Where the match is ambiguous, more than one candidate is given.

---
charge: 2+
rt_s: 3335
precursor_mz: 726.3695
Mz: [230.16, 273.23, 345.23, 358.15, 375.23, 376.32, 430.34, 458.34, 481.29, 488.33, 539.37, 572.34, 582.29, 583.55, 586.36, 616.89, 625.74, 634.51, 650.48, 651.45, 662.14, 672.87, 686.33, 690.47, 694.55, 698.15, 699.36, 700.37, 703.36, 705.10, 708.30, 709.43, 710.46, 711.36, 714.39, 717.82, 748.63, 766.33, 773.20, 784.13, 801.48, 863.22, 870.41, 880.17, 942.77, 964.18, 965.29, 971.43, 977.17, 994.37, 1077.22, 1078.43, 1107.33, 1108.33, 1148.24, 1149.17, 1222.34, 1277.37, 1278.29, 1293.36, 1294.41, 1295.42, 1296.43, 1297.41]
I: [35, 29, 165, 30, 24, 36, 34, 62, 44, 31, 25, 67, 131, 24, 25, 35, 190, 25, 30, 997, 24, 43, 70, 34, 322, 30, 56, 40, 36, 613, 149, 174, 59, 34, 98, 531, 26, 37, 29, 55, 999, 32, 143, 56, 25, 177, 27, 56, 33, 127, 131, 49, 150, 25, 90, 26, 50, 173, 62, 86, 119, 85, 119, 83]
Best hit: [+229.1629]-DINNDYLAER
Probability correct: 99%
Modified residues: a TMT 6/10/11-plex tag on the N-terminus; Elemental formula: C59[13C]4H99N16[15N]O22; Calculated mass: 1450.7255 Da; Share of listed intensity explained: 46%; Source protein: TBC domain-containing protein kinase-like protein (TBCK, Q8TEA7); Protein's organism: Homo sapiens; Residues the ladder does not order: A8-E9
Peak identities: [(345.23, "b1"), (358.15, "y3-NH3"), (375.23, "y3"), (430.34, "a2"), (458.34, "b2"), (488.33, "y4"), (572.34, "b3"), (651.45, "y5"), (686.33, "b4"), (766.33, "y6"), (801.48, "b5"), (863.22, "y7-NH3"), (964.18, "b6"), (965.29, "b6 M+1"), (994.37, "y8"), (1077.22, "b7"), (1107.33, "y9"), (1108.33, "y9 M+1"), (1277.37, "b9"), (1278.29, "b9 M+1")]

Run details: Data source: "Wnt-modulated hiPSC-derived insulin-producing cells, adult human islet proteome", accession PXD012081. Sample origin: Homo sapiens. Recorded for this sample: run type: fraction series; material: hiPSC-derived pancreatic endocrine cells and adult pancreatic islets (mixed in TMT pool); extract: basic pH reversed-phase peptide fraction. Digestion protease: trypsin. MS/MS on Orbitrap Fusion, fragmentation by CID. Expect fragment mass errors of up to 0.5 m/z.